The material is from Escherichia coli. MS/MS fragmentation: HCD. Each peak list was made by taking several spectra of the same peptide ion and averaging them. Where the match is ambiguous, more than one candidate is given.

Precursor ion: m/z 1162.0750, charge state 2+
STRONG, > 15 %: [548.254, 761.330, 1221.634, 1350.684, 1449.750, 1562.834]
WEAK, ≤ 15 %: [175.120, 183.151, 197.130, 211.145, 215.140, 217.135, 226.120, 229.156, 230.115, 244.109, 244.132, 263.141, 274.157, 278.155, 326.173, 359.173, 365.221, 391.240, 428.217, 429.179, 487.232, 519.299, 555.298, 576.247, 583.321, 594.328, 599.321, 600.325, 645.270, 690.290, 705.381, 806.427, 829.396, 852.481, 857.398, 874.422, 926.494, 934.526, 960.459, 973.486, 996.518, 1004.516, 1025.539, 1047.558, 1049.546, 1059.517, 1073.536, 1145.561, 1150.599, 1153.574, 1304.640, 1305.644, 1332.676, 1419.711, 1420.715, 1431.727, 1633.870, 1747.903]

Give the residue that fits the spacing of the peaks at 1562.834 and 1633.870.
Subtraction gives 71.036, which matches the residue mass of alanine (A) (71.037).

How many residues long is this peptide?
The peptide is 20 residues long.

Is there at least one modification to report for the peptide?
Yes. The peptide carries the following: cyclisation to pyroglutamate on Q1.

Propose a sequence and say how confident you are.
Q[Gln->pyro-Glu]YGPFNAIVEATDKTWQLMK (near certain, 99%)

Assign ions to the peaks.
internal DK = 244.13, y_2 = 278.16, internal PFN = 359.17, y_3 = 391.24, b_4 = 429.18, y_4 = 519.30, a_5 = 548.25, b_5 = 576.25, b_6 = 690.29, y_5 = 705.38, b_7 = 761.33, y_6 = 806.43, b_8-NH3 = 857.40, b_8 = 874.42, y_7 = 934.53, b_9 = 973.49, y_17++ = 996.52, y_8 = 1049.55, y_9 = 1150.60, p-NH3++ = 1153.57, y_10 = 1221.63, y_11-H2O = 1332.68, y_11 = 1350.68, y_12-H2O = 1431.73, y_12 = 1449.75, y_13 = 1562.83, y_14 = 1633.87, y_15 = 1747.90

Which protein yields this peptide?
Regulator of sigma-E protease RseP (rseP, P0AEH1), residues 320 to 339.

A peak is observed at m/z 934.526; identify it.
m/z 934.526 is due to y_7, that is, the last 7 residues (KTWQLMK), charge 1+.